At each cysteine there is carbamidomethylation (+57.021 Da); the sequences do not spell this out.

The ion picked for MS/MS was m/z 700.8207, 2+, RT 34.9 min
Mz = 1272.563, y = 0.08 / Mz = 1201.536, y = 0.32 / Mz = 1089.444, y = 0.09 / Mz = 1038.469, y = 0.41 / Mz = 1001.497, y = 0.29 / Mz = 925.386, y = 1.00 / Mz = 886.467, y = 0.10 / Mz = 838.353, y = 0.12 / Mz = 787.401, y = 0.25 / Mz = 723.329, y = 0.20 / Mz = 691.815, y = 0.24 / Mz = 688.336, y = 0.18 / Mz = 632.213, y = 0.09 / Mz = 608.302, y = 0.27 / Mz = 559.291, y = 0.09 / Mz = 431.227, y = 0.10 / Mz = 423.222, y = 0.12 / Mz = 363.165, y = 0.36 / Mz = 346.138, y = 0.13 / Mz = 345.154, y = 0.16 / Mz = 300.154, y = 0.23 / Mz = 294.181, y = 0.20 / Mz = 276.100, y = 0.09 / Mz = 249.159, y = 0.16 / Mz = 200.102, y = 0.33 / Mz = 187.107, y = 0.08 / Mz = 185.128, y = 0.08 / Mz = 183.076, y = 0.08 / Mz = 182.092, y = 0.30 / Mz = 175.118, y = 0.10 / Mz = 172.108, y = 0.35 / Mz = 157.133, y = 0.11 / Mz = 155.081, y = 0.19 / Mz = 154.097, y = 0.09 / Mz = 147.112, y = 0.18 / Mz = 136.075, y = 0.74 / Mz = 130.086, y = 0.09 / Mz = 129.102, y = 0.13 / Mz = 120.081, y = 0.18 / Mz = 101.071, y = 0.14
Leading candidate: unassigned
Precursor neutral mass: 1399.627 Da

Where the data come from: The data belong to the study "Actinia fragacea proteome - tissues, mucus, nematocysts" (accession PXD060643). The sample was sourced from Actinia fragacea. Conditions of this sample: material: nematocysts; extract: SDT buffer protein extract, trypsin digest. Protein cleavage by trypsin. Instrument used: Q Exactive HF.